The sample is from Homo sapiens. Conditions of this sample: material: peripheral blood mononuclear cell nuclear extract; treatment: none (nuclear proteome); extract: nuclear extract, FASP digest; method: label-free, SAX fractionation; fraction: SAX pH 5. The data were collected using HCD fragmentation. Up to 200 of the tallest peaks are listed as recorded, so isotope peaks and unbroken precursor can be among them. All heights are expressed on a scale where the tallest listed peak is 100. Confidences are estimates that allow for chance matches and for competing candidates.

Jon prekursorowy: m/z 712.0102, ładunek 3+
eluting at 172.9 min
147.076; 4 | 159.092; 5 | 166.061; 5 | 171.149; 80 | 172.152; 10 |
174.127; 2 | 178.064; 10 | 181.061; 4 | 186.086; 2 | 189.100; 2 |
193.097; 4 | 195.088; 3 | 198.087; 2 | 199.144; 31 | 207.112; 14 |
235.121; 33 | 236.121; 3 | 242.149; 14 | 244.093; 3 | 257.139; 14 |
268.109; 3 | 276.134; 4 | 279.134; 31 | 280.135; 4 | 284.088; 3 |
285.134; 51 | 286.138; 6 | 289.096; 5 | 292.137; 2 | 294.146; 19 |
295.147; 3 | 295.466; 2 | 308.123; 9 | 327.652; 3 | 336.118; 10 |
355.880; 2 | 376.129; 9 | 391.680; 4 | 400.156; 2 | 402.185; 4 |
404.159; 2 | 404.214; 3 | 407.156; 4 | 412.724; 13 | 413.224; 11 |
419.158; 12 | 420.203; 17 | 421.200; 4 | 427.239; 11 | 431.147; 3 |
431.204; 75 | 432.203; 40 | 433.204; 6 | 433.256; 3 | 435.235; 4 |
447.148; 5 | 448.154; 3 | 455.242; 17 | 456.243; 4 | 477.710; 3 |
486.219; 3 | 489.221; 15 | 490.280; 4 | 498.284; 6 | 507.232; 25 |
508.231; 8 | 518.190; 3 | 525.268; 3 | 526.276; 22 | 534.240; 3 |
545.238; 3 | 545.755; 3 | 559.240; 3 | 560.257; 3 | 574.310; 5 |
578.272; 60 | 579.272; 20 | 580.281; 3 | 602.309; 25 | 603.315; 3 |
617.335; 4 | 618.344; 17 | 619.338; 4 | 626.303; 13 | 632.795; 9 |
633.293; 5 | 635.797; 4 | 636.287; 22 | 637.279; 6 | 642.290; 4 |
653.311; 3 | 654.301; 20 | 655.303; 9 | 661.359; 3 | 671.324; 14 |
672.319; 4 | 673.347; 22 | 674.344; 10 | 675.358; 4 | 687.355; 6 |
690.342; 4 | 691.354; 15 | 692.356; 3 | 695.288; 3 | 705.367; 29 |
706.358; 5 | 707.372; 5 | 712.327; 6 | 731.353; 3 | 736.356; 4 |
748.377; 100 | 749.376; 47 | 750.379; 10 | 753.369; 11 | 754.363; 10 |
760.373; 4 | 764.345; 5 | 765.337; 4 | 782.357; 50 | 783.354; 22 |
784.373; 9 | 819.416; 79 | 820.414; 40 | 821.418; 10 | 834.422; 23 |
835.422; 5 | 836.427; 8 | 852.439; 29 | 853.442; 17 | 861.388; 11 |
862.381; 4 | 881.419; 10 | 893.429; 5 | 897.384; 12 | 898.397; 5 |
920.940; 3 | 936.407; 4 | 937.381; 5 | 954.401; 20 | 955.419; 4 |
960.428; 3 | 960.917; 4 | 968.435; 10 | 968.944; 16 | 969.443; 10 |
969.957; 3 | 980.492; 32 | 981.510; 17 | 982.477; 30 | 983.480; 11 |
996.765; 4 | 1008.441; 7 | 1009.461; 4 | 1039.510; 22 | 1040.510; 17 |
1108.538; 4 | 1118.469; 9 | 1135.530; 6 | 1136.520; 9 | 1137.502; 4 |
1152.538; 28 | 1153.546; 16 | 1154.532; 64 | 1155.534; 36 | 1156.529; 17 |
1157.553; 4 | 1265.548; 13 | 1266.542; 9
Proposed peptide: VVPHGQSFQN(deam)GYAGIFHFQ (very strong)
Mods: deamidation on N10
Elemental formula: C100H136N26O27
Precursor error: +0.9 ppm
Neutral mass: 2133.009 Da
Peak labels: {"748.377": "y6", "171.149": "a2", "819.416": "y7", "431.204": "y3", "1154.532": "y10", "578.272": "y4", "285.134": "int(FH)", "749.376": "y6 13C", "820.414": "y7 13C", "432.203": "int(FHF)", "1155.534": "y10 13C", "235.121": "int(PH)", "980.492": "b9", "199.144": "b2", "982.477": "y8", "852.439": "b8", "705.367": "b7", "1152.538": "b11", "507.232": "int(PHGQS)", "834.422": "b8-H2O", "1039.510": "y9", "654.301": "int(PHGQSF)", "579.272": "y4 13C", "294.146": "y2", "455.242": "int(GIFH)", "853.442": "b8 13C", "1156.529": "y10 13C2", "1040.510": "y9 13C", "618.344": "b6", "1153.546": "b11 13C", "968.944": "y17^2 13C", "691.354": "y5", "257.139": "int(FH-CO)", "242.149": "int(AGI)", "1265.548": "y11-NH3", "983.480": "y8 13C", "969.443": "y17^2 13C2", "750.379": "y6 13C2", "968.435": "y17^2", "821.418": "y7 13C2", "336.118": "int(N(deam)GY)", "172.152": "a2 13C", "655.303": "int(PHGQSF) 13C", "1266.542": "y11-NH3 13C", "508.231": "int(PHGQS) 13C", "687.355": "b7-H2O", "433.204": "int(FHF) 13C", "1135.530": "b11-NH3", "286.138": "int(FH) 13C", "835.422": "b8-H2O 13C", "276.134": "y2-H2O", "407.156": "int(N(deam)GYA)", "456.243": "int(GIFH) 13C", "1137.502": "y10-NH3", "490.280": "b5", "147.076": "y1", "1009.461": "y18-NH3^2", "433.256": "b4", "920.940": "b17^2", "692.356": "y5 13C", "244.093": "int(QN(deam))", "731.353": "y6-NH3", "195.088": "int(HG)", "236.121": "int(PH) 13C", "295.147": "y2 13C", "186.086": "int(GQ)"}